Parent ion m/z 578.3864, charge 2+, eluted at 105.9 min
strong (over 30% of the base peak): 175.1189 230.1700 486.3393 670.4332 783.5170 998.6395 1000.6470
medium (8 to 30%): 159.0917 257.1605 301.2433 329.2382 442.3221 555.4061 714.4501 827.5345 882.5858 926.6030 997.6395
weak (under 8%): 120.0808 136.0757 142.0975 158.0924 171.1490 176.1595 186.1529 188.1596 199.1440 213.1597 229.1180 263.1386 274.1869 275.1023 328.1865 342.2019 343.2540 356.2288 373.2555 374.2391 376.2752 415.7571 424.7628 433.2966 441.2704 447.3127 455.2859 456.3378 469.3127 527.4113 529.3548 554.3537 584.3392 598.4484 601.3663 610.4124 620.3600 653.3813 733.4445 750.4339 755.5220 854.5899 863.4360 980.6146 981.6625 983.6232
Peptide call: (+229.16)-VLIDIVVR, 0.99
Theoretical neutral mass: 1154.7590 Da; Share of listed intensity explained: 71%; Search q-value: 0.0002; Taxon: Drosophila melanogaster; Precursor neutral mass: 1154.758 Da
What each peak is:
ion	m/z
y1-NH3	158.0924
internal-VV-CO	171.1490
y1	175.1189
internal-VV	199.1440
internal-IV	213.1597
internal-ID	229.1180
tag ion	230.1700
y2-NH3	257.1605
y2	274.1869
a1	301.2433
internal-DIV	328.1865
b1	329.2382
internal-LID	342.2019
y3-NH3	356.2288
y3	373.2555
internal-IDIV	441.2704
b2	442.3221
internal-LIDI	455.2859
y4-NH3	469.3127
y4	486.3393
a3	527.4113
b3	555.4061
y5-NH3	584.3392
y5	601.3663
b4	670.4332
y6	714.4501
a5	755.5220
b5	783.5170
y7	827.5345
a6	854.5899
b6	882.5858
b7	981.6625

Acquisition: The sample was obtained from Drosophila melanogaster. Sample details: run type: fraction series; strain: w1118; material: thorax (skeletal muscle), male; mixed conditions: age 1 week and 8 weeks; fraction: 13. enzyme=trypsin. Instrument: Orbitrap Fusion, HCD.